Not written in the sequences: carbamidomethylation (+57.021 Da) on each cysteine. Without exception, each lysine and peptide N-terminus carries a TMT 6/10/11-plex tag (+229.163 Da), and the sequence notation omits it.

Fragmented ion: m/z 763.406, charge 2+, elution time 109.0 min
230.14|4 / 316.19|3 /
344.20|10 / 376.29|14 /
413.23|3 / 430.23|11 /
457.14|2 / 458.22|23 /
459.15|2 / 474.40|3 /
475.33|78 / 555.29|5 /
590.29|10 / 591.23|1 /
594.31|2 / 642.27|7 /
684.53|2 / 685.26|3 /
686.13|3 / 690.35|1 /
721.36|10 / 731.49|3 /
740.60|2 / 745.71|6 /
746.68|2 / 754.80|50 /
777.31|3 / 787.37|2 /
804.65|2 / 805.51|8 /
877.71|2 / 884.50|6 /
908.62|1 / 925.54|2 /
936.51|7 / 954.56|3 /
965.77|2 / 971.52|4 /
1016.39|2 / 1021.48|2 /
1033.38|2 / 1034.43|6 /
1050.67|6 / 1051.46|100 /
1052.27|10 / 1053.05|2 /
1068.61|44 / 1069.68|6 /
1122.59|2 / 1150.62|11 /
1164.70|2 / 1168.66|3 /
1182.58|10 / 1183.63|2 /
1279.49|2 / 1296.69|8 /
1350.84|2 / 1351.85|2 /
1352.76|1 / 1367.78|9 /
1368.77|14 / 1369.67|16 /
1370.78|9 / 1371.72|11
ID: NNPSYMDVK
Confidence: firm
Elemental formula: C61[13C]8H110N14[15N]2O20S
Calculated mass: 1524.8012 Da
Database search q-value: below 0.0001
From protein: Microsomal triglyceride transfer protein large subunit (Mttp, D4A1W8)
Residues: 550-558
Taxon: Rattus norvegicus
Precursor neutral mass: 1524.797 Da
Labelled peaks: 316.19 a1 | 344.20 b1 | 376.29 y1 | 430.23 a2 | 458.22 b2 | 459.15 b2 M+1 | 475.33 y2 | 555.29 b3 | 590.29 y3 | 591.23 y3 M+1 | 642.27 b4 | 721.36 y4 | 754.80 precursor-H2O++ | 777.31 a5 | 787.37 b5-H2O | 805.51 b5 | 884.50 y5 | 936.51 b6 | 954.56 y6-NH3 | 971.52 y6 | 1034.43 b7-NH3 | 1050.67 y7-H2O | 1051.46 b7 | 1052.27 b7 M+1 | 1068.61 y7 | 1069.68 y7 M+1 | 1150.62 b8 | 1182.58 y8 | 1183.63 y8 M+1

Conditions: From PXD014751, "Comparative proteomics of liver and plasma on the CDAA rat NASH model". The biological material was derived from Rattus norvegicus. Recorded for this sample: strain: Han Wistar (RjHan:WI); time: 12 weeks on diet; diet: CDAA and CSAA animals mixed in one TMT plex. Digestion protease: trypsin. The mass spectrometer used was Orbitrap Fusion Lumos, with CID as the fragmentation method. Fragment masses are of low resolution, good to about 0.5 m/z.